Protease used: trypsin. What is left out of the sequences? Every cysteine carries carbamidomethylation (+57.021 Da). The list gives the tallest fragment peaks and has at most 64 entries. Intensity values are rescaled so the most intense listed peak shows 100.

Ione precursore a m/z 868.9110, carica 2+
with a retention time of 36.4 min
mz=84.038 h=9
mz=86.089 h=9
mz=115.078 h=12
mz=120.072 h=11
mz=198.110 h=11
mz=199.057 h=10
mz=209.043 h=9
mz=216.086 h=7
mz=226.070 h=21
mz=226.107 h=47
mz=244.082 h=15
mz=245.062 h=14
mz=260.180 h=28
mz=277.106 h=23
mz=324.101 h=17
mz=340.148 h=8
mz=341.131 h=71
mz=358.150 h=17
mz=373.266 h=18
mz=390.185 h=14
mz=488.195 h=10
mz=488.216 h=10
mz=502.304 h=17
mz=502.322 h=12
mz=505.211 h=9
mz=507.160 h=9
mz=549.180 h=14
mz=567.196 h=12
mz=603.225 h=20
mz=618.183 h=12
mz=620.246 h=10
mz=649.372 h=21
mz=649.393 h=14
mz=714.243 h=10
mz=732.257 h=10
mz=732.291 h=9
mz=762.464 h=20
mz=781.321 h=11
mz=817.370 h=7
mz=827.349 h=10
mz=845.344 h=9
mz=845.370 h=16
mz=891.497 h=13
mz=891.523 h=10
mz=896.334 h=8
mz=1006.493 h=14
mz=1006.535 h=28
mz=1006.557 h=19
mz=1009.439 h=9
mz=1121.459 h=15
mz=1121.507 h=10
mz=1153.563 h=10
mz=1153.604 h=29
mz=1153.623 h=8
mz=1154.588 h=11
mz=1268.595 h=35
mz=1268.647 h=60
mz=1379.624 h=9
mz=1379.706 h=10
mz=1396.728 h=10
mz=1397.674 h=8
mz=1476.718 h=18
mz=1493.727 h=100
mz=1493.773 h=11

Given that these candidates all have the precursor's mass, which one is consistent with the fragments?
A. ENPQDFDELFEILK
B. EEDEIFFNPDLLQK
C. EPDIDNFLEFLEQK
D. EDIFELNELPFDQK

Chosen: A (ENPQDFDELFEILK). The b and y ions that match come to 8 for A, 1 for B, 0 for C and 1 for D.

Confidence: very strong, 99%
Annotation: y10 1268.647, y8 1006.535, y6 762.464, y12-NH3 1476.718, y5 649.393, b5-NH3 567.196, y4 502.322, y12 1493.773, y7 891.523, y9 1153.623